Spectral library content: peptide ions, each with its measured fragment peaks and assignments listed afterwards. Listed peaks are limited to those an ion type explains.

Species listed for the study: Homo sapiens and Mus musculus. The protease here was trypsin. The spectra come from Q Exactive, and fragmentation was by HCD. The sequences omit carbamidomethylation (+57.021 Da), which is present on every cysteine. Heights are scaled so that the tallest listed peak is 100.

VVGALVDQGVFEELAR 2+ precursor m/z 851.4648
120.081 <28.2%> imm. F | 171.149 <31.5%> a2 | 175.119 <41.1%> y1 | 185.165 <8.2%> internal LV-28 |
199.144 <23.4%> b2 | 213.159 <6.8%> internal LV | 228.134 <23.1%> internal VGA | 242.149 <38.4%> internal GAL |
246.156 <10.8%> y2 | 256.166 <38.9%> b3 | 277.118 <6.7%> internal FE | 299.207 <22.7%> a4 |
327.203 <40.1%> b4 | 341.219 <48.1%> internal VGAL | 359.242 <6.2%> y3 | 440.285 <35.9%> b5 |
456.246 <5.7%> internal LVDQ | 764.393 <32.9%> y6 | 920.479 <53.7%> y8 | 1048.543 <33.0%> y9 |
1163.565 <100.0%> y10 | 1262.640 <63.6%> y11 | 1375.719 <35.8%> y12 | 1503.777 <22.8%> y14
ID confidence: confident

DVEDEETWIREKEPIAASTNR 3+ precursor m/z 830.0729
175.119 <10.6%> y1 | 183.149 <16.5%> internal PI-28 | 187.108 <100.0%> a2 | 211.144 <7.0%> internal PI |
215.103 <38.8%> b2 | 240.134 <11.2%> internal EK-18 | 245.077 <8.1%> internal ED | 258.145 <6.1%> internal EK |
344.146 <10.0%> b3 | 387.189 <7.9%> internal EKE | 414.249 <6.9%> internal REK | 415.230 <20.1%> y8(2+) |
459.172 <8.6%> b4 | 548.282 <15.9%> y5 | 588.216 <5.7%> b5 | 619.316 <41.0%> y6 |
686.372 <18.6%> y12(2+) | 732.398 <7.8%> y7 | 742.910 <15.2%> y13(2+) | 758.709 <9.3%> y19(3+) |
821.376 <10.4%> b13-18(2+) | 824.393 <6.7%> precursor-17(3+) | 835.952 <14.3%> y14(2+) | 886.476 <30.0%> y15(2+) |
926.438 <25.1%> b15-18(2+) | 942.488 <6.4%> y16-17(2+) | 950.998 <26.7%> y16(2+) | 958.497 <16.7%> y9 |
997.472 <14.7%> b17-18(2+) | 1015.520 <24.1%> y17(2+) | 1064.524 <6.4%> y18-17(2+) | 1073.033 <48.2%> y18(2+) |
1128.557 <12.8%> y19-18(2+) | 1137.556 <57.8%> y19(2+) | 1530.701 <6.3%> b12 | 1659.747 <10.4%> b13
ID confidence: confident

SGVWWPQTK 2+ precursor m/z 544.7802
84.045 <65.6%> imm. Q-17 | 84.081 <64.9%> imm. K-17 | 101.071 <37.0%> imm. Q | 129.102 <100.0%> y1-18 |
130.086 <31.9%> y1-17 | 147.113 <42.4%> y1 | 159.092 <76.9%> imm. W | 226.119 <13.7%> b3-18 |
244.129 <14.5%> b3 | 248.161 <16.5%> y2 | 473.272 <66.5%> y4 | 659.350 <25.3%> y5 |
845.438 <11.2%> y6
ID confidence: confident

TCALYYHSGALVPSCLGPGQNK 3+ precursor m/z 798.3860
185.093 <6.4%> internal PS | 185.129 <3.7%> internal AL | 216.098 <6.5%> internal SGA | 242.150 <6.0%> internal GAL |
261.156 <7.9%> y2 | 262.085 <15.6%> b2 | 327.112 <6.7%> internal PSC-18 | 333.122 <11.4%> b3 |
345.122 <7.0%> internal PSC | 458.207 <5.4%> internal PSCL | 527.231 <3.8%> b9(2+) | 529.259 <37.3%> y10(2+) |
543.291 <19.5%> y5 | 562.745 <14.5%> b10(2+) | 583.283 <8.9%> y6-17 | 600.311 <31.4%> y6 |
713.390 <9.5%> y7 | 760.874 <3.7%> b14(2+) | 873.424 <13.2%> y8 | 960.460 <16.7%> y9 |
1040.492 <6.5%> y10-17 | 1041.486 <6.9%> y10-17 M+1 | 1057.510 <100.0%> y10 | 1124.482 <33.6%> b10 |
1156.584 <3.6%> y11 | 1237.570 <33.1%> b11 | 1336.627 <21.9%> b12
ID confidence: confident